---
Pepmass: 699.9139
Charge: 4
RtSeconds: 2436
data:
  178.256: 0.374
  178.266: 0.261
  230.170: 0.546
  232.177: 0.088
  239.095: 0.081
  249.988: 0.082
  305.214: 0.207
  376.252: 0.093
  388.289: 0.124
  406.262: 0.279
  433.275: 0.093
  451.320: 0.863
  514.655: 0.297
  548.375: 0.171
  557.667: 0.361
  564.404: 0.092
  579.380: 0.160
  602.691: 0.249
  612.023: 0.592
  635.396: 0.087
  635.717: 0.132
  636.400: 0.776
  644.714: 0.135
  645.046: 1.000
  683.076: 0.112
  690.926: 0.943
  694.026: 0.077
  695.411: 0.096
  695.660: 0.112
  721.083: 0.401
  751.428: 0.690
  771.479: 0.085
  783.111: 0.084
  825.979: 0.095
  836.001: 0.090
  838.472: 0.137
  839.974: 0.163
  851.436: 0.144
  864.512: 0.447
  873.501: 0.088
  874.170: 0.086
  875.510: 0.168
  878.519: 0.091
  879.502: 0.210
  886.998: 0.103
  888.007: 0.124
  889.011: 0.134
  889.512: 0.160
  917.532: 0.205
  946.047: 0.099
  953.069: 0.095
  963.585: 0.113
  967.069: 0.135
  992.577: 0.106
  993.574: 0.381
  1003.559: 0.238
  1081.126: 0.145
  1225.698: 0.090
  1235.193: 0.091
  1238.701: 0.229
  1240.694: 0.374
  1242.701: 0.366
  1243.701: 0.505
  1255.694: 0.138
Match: [TMTpro]-AEK[TMTpro]K[TMTpro]GDEYVIN[Deamidated]GQK[TMTpro]
Probability correct: 99%
Modified residues: a TMTpro tag on the N-terminus, a TMTpro tag on K3, a TMTpro tag on K4, deamidation on N11 and a TMTpro tag on K14 | Molecular formula: C100[13C]28H210N22[15N]8O37 | Calculated monoisotopic mass: 2795.6175 Da | Explained intensity: 46% | Cleavages seen: 9 of 13 | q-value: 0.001 | Species: Mus musculus | Observed mass: 2795.626 Da | Order not fixed by the main ion series: E2-D6
Fragment ions:
  645.046 b9+++
  451.320 y1+
  636.400 y3+
  751.428 y4+
  612.023 b8+++
  864.512 y5+
  721.083 b11+++
  557.667 b7+++
  514.655 b6+++
  305.214 intact tag
  917.532 b8++
  579.380 y2+
  1081.126 b11++
  1255.694 y8+
  967.069 b9++
  963.585 y6+
  695.660 precursor-NH3++++
  695.411 precursor-H2O++++
  376.252 b1+
  836.001 b7++
  771.479 b6++

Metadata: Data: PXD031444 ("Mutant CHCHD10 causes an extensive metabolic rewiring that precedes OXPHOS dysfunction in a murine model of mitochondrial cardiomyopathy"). Biological source: Mus musculus. Experimental condition: material: heart. The digest was prepared with trypsin. The spectra come from Orbitrap Fusion Lumos, and fragmentation was by HCD.